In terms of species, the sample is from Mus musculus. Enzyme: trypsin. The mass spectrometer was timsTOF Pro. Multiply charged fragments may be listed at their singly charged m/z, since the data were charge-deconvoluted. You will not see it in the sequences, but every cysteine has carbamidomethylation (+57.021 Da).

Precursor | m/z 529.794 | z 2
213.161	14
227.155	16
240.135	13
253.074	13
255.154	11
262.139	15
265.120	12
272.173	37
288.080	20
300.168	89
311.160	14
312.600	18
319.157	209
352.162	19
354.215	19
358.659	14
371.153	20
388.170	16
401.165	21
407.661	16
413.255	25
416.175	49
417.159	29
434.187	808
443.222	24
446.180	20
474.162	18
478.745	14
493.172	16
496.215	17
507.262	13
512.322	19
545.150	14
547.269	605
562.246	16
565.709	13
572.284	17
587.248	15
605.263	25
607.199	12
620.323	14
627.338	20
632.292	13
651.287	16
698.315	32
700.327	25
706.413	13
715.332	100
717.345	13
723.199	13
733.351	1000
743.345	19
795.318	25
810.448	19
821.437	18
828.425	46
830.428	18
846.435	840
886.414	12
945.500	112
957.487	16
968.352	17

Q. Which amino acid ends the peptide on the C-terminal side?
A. K, lysine.

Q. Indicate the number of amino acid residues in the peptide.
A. The peptide has 9 residues.

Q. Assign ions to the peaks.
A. y6 733.351; y7 846.435; y4 434.187; y5 547.269; y3 319.157; y8 945.500; y6-H2O 715.332; internal-IW 300.168; y4-H2O 416.175; y7-H2O 828.425; internal-IW-CO 272.173; y4-NH3 417.159; internal-IWI 413.255; internal-IN(+0.98)GD 401.165; internal-N(+0.98)GD 288.080; b4 512.322; y2 262.139; b2 213.161

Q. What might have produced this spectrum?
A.
#1 LVIWIN(+0.98)GDK	0.99